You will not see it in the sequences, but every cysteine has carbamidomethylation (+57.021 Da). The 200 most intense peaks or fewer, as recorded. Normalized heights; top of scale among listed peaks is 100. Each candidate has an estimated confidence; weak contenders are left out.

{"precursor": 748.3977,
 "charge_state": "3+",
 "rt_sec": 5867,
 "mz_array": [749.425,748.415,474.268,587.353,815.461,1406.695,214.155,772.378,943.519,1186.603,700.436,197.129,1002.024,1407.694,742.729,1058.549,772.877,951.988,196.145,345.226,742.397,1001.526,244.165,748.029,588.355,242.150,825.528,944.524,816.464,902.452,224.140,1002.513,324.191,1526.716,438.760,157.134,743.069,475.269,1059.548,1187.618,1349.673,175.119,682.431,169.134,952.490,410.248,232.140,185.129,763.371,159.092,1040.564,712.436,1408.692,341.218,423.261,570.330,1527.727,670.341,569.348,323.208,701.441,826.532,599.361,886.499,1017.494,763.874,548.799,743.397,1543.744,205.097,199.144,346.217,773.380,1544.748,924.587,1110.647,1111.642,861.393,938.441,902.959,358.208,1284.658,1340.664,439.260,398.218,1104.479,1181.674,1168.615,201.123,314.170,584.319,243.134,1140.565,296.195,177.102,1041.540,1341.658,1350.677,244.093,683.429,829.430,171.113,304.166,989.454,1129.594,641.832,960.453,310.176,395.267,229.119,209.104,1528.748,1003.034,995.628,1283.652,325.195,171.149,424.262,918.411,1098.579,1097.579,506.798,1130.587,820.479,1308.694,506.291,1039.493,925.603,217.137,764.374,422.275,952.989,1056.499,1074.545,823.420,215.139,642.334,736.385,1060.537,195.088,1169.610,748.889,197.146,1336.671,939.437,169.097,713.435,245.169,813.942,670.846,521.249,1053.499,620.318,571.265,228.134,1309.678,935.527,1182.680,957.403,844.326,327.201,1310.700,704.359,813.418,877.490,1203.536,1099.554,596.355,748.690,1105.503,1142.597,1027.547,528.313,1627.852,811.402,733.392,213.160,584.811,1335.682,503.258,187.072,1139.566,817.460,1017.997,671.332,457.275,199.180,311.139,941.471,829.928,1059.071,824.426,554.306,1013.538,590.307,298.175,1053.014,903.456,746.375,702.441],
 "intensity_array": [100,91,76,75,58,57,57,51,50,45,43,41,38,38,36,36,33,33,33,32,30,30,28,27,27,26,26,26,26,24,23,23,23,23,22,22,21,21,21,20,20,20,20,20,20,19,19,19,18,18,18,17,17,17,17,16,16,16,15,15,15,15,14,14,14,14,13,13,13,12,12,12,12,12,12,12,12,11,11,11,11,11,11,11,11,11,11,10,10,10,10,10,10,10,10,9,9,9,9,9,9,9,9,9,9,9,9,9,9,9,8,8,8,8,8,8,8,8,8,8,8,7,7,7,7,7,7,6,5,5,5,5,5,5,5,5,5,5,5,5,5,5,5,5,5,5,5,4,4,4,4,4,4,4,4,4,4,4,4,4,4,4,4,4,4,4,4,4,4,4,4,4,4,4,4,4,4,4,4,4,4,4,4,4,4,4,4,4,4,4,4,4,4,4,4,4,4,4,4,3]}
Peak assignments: none
Best hit: unassigned
Measured neutral mass: 2242.171 Da

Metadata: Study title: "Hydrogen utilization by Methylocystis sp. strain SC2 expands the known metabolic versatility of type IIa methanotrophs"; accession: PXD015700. The sample under study is from Methylocystis hydrogenophila. Sample conditions: strain: SC2; material: cells. Cleaved with trypsin. Instrument | Q Exactive.